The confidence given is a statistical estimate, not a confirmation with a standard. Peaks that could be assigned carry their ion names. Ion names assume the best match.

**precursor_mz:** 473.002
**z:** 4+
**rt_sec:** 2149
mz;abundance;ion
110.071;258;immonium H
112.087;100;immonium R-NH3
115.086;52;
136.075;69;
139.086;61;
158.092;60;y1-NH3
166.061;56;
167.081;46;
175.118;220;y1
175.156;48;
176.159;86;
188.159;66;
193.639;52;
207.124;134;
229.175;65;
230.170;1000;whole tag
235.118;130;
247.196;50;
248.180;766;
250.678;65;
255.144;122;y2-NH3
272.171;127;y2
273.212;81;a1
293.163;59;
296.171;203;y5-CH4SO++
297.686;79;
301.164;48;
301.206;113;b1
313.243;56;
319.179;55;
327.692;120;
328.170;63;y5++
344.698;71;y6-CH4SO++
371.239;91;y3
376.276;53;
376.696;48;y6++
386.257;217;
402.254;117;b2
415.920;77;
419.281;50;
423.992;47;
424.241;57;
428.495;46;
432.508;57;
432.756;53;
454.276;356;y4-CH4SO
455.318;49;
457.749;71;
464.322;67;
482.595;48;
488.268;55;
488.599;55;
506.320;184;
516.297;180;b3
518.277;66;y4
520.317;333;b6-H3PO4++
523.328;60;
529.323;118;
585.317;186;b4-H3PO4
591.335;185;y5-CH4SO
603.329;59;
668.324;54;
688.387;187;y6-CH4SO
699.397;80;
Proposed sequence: (+229.16)-ATNS(+79.97)PK(+229.16)PHM(+15.99)VPR [high, 99%]
Modified residues: a TMT 6/10/11-plex tag on the N-terminus, phosphorylation on S4, a TMT 6/10/11-plex tag on K6 and oxidation on M9
Formula: C73[13C]8H136N21[15N]2O24PS
Calculated mass: 1887.9796 Da
Matched intensity: 53%
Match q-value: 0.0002
Source protein: Ankyrin repeat domain-containing protein 17 (ANKRD17, O75179)
Taxon: Homo sapiens
Stretches of unproven order: S4-K6

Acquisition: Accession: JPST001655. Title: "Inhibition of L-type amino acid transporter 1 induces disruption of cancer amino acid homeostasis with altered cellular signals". Sample source (organism): Homo sapiens. Recorded for this sample: material: biliary tract cancer cells; strain: KKU-213; time: 30 min; extract: Fe(III)-IMAC phosphopeptide enrichment. Digestion: trypsin. Recorded on Q Exactive.